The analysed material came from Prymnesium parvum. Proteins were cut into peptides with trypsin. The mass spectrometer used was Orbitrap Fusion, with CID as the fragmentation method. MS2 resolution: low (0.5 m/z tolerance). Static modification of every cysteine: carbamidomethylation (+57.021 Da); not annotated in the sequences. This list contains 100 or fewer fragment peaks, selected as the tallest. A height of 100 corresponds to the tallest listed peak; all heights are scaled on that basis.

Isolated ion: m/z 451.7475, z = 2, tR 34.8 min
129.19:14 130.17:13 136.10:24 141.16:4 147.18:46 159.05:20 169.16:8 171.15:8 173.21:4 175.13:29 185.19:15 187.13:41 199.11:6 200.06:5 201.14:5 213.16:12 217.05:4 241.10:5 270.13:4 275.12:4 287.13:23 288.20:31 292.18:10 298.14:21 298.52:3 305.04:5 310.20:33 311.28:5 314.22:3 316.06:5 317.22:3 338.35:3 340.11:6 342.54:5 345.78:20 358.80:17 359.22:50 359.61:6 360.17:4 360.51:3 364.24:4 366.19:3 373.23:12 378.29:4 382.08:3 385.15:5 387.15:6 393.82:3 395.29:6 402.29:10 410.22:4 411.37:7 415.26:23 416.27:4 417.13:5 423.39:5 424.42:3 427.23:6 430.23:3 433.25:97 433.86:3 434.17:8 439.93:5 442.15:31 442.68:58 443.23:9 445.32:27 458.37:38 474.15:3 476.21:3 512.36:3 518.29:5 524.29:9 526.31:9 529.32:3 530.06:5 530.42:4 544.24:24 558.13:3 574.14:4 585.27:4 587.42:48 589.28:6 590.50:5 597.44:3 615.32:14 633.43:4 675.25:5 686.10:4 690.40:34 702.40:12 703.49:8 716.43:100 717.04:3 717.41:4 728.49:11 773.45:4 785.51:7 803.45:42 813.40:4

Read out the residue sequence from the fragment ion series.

From precursor m/z 451.7475 and charge 2+, the neutral mass comes to 901.480 Da.

y series, C-terminal end first, starting from the mass of water plus a proton (19.018):
y1 175.13: +156.11 = R
y3 359.22: +184.09 = possibly A + L/I, or P + S (order not shown)
y4 458.37: +99.15 = V
y5 587.42: +129.05 = E
y6 716.43: +129.01 = E
y7 803.45: +87.02 = S
Subtract the last y ion from the whole peptide (MH+): 99.04 = V

Take a proton (1.007) as the start and read the b series from the N-terminus:
b ion 187.13: +186.12 = possibly W, or A + D, or E + G, or S + V (order not shown)
b ion 445.32: +258.19 = perhaps E + E
b ion 544.24: +98.92 = V
b ion 615.32: +71.08 = A
b ion 728.49: +113.17 = L/I
From the last b ion to the whole peptide (MH+, less water): 155.99 = R

VSEEVAIR is the matched peptide, and its calculated mass is 901.487 Da. The masses do not tell L from I, so that choice is not read from the ladders.

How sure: 99%
Peak identities: a2 = 159.05, b2-H2O = 169.16, y1 = 175.13, b2 = 187.13, y2 or a3 = 288.20, b3-H2O = 298.14, y6++ = 358.80, y3 = 359.22, y7++ = 402.29, b4-H2O = 427.23, precursor-H2O++ = 442.68, b4 = 445.32, y4 = 458.37, b5-H2O = 526.31, b5 = 544.24, y5 = 587.42, b6 = 615.32, y6 = 716.43, b7 = 728.49, y7-H2O = 785.51, y7 = 803.45